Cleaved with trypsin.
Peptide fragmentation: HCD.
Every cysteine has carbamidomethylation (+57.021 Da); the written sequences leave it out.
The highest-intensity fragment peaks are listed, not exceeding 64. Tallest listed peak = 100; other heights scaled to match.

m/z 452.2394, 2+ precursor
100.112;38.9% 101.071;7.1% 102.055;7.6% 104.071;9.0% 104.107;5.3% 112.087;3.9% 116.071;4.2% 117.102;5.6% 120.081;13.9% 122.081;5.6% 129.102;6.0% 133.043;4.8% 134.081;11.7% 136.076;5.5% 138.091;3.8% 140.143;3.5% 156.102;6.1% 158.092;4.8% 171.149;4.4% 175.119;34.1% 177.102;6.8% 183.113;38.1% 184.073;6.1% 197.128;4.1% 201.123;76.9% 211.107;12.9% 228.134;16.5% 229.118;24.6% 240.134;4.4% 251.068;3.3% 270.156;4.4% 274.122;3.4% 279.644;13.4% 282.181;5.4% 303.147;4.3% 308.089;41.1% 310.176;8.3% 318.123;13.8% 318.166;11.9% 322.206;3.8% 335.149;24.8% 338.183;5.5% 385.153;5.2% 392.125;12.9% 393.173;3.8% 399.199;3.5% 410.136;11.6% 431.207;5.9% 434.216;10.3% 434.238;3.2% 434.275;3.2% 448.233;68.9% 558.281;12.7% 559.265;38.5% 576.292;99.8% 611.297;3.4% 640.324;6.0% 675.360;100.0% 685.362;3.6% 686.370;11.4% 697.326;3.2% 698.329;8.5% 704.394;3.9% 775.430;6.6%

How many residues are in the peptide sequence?
Length: 7 residues.

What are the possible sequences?
EVVQLCR
P(correct): 0.99
Next best: none close

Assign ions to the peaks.
175.119 y1
335.149 y2
448.233 y3
576.292 y4
675.360 y5
338.183 y5^2+
229.118 b2
158.092 y1-17
318.123 y2-17
431.207 y3-17
558.281 y4-18
559.265 y4-17
211.107 b2-18
310.176 b3-18
102.055 a1
201.123 a2
228.134 int. VQ
274.122 int. LC
101.071 immonium Q
112.087 immonium R-17
133.043 immonium C(cam)